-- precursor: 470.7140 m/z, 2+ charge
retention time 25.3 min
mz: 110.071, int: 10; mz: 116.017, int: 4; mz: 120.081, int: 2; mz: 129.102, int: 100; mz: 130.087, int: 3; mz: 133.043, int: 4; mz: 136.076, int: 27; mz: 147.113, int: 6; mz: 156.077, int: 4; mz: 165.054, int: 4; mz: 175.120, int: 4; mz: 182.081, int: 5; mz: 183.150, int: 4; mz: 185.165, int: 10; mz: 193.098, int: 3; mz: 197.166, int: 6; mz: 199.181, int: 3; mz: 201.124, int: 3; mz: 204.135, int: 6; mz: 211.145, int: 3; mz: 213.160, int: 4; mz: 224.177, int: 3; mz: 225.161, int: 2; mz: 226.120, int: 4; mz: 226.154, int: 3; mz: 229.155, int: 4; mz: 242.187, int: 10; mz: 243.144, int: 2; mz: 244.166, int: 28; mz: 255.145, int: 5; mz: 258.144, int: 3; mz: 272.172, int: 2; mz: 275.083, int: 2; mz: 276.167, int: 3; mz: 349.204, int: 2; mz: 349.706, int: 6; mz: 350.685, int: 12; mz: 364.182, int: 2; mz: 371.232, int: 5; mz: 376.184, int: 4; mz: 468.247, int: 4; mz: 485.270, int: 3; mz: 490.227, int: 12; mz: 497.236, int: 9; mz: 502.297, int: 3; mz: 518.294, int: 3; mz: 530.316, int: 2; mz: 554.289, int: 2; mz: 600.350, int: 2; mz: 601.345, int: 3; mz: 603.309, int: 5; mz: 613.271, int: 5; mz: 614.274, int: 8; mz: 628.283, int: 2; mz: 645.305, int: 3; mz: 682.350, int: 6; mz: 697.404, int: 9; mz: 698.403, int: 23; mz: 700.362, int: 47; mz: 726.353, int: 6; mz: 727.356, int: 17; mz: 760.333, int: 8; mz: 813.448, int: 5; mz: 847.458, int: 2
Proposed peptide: KLENC[Carbamidomethyl]NY
Conf.: medium
Other candidates: -
Observed mass: 939.413 Da
Fragment annotation: 133.043 Imm-C(cam); 136.076 Imm-Y; 182.081 y1; 224.177 b2-H2O; 225.161 b2-NH3; 242.187 b2; 243.144 b4²⁺; 371.232 b3; 468.247 b4-NH3; 485.270 b4; 628.283 b5-NH3; 645.305 b5

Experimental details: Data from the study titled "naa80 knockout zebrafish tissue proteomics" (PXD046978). The biological material was derived from Danio rerio. Sample conditions: material: gut; genotype: wild type. The protease here was trypsin. Mass spectrometer Orbitrap Exploris 480, fragmentation HCD.